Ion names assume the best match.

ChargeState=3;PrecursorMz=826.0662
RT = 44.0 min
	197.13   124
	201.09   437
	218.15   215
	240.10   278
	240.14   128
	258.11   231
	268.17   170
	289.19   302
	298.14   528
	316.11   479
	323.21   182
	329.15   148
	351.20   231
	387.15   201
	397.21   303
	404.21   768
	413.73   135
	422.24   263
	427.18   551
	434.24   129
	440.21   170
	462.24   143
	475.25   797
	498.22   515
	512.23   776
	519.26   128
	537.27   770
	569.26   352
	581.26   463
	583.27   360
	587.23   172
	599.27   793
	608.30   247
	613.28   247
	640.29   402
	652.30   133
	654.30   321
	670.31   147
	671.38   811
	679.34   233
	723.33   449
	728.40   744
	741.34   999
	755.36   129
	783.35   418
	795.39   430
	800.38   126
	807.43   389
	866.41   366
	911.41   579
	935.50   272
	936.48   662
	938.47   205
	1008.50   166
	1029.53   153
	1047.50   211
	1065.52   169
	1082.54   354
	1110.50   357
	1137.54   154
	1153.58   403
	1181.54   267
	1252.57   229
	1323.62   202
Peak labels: 218.15 [y2]; 289.19 [y3]; 404.21 [y4]; 475.25 [y5]; 671.38 [y7]; 728.40 [y8]; 1082.54 [y11]; 1153.58 [y12]; 240.14 [b3]; 440.21 [b5]; 569.26 [b6]; 640.29 [b7]; 741.34 [b8]; 1008.50 [b11]; 1137.54 [b12]; 1252.57 [b13]; 1323.62 [b14]; 936.48 [y10-NH3]; 1065.52 [y11-NH3]; 723.33 [b8-H2O]; 258.11 [internal DAA]; 268.17 [internal PVA]; 298.14 [internal PAE]; 316.11 [internal AED]; 329.15 [internal AEQ]; 351.20 [internal PGPV]; 387.15 [internal AEDA]; 397.21 [internal PVAE]; 427.18 [internal PAEE]; 498.22 [internal PAEEA]; 512.23 [internal PVAED]; 537.27 [internal PGPVAN(+0.98)]; 583.27 [internal PVAEDA]; 599.27 [internal PAEEAT]
Peptide call: AAPAEEATPVAEDAAEQPGPVAN(+0.98)AAK
ID confidence: 0.99
Elemental formula: C105H166N28O41; Calculated monoisotopic mass: 2475.1765 Da; Precursor error: +0.1 ppm; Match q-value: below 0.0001; Protein: AMP-activated protein kinase glycogen-binding domain-containing protein (SMACR_07073, A0A8S8ZLW7); Protein positions: 874-899; Protein's organism: Sordaria macrospora; Observed mass: 2475.177 Da; Order not fixed by the main ion series: A1-P3, A4-E5, P9-A11, E16-P18, P20-V21, A25-K26

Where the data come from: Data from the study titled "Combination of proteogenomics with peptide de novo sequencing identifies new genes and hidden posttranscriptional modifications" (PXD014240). Source species: Sordaria macrospora. Experimental condition: strain: R19027 (wild type); genotype: wild type; genome: PRJNA391581; material: mycelium; time: 7 days; medium: BMM liquid medium; method: trypsin digestion, pH 8. The peptides result from digestion with trypsin.